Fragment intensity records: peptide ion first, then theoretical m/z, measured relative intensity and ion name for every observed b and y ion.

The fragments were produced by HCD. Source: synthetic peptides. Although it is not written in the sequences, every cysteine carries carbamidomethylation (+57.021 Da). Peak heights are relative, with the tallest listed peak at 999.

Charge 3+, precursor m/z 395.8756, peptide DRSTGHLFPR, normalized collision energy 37
175.1190 (704) [y1]
210.1237 (42) [y3++]
272.1353 (104) [b2]
272.1717 (603) [y2]
327.6513 (170) [b6++]
335.1952 (71) [y5++]
359.1674 (26) [b3]
384.1934 (52) [b7++]
419.2401 (623) [y3]
460.2150 (82) [b4]
517.2365 (999) [b5]
532.3242 (783) [y4]
654.2954 (313) [b6]

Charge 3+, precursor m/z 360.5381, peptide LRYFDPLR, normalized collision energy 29
175.1190 (406) [y1]
193.1315 (292) [y3++]
217.1315 (8) [b3++]
270.1924 (301) [b2]
288.2030 (300) [y2]
385.2558 (999) [y3]
433.2558 (222) [b3]
483.7614 (20) [y7++]
500.2827 (60) [y4]
580.3242 (168) [b4]
647.3511 (7) [y5]
695.3511 (160) [b5]

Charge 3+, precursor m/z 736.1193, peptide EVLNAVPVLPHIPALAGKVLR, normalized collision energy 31
175.1190 (34) [y1]
229.1183 (223) [b2]
342.2024 (31) [b3]
456.2453 (31) [b4]
462.8031 (38) [y9++]
519.3452 (9) [y10++]
527.2824 (127) [b5]
572.3879 (13) [y5]
587.8746 (55) [y11++]
626.3508 (39) [b6]
636.4009 (535) [y12++]
643.4250 (14) [y6]
692.9430 (162) [y13++]
742.4772 (17) [y14++]
791.0036 (999) [y15++]
822.4720 (11) [b8]
840.5378 (177) [y16++]
876.0563 (70) [y17++]
924.5989 (853) [y9]
933.0778 (121) [y18++]
989.6199 (77) [y19++]
1037.6830 (96) [y10]
1174.7419 (40) [y11]
1271.7947 (409) [y12]
1384.8787 (16) [y13]
1580.9999 (80) [y15]